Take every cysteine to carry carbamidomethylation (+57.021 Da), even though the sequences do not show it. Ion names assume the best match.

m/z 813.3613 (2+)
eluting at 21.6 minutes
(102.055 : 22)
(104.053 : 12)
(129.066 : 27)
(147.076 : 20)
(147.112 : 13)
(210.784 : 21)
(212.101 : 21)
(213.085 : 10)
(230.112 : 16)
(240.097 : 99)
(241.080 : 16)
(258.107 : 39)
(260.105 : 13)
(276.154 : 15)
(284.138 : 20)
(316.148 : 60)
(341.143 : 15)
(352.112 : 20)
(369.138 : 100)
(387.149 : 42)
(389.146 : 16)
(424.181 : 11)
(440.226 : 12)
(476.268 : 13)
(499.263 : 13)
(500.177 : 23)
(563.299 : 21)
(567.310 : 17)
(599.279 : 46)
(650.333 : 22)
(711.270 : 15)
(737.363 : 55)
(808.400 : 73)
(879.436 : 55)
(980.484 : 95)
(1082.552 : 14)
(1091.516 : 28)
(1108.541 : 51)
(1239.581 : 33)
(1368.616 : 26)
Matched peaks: 147.112 is y1 +K, 276.154 is y2 +E, 476.268 is y4 +SL, 563.299 is y5 +S, 650.333 is y6 +S, 737.363 is y7 +S, 808.400 is y8 +A, 879.436 is y9 +A, 440.226 is y9^2, 980.484 is y10 +T, 1108.541 is y11 +Q, 1239.581 is y12 +M, 1368.616 is y13 +E, 258.107 is b2 +EQ, 387.149 is b3 +E, 1091.516 is y11-NH3, 240.097 is b2-H2O, 241.080 is b2-NH3, 369.138 is b3-H2O, 500.177 is b4-H2O, 102.055 is a1, 230.112 is a2, 260.105 is internal MQ, 389.146 is internal QEM, 104.053 is imm(M)
Suggested sequence: EQEMQTAASSSSLEK, probability 0.90
Modifications: none
Elemental formula: C64H108N18O29S
Theoretical neutral mass: 1624.7250 Da
Precursor error: -10.4 ppm
Bond coverage: 12 of 14
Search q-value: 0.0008

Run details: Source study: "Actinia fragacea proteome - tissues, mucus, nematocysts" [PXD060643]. Sample source (organism): Actinia fragacea. Digested with trypsin. Fragmentation: HCD; instrument: Q Exactive HF.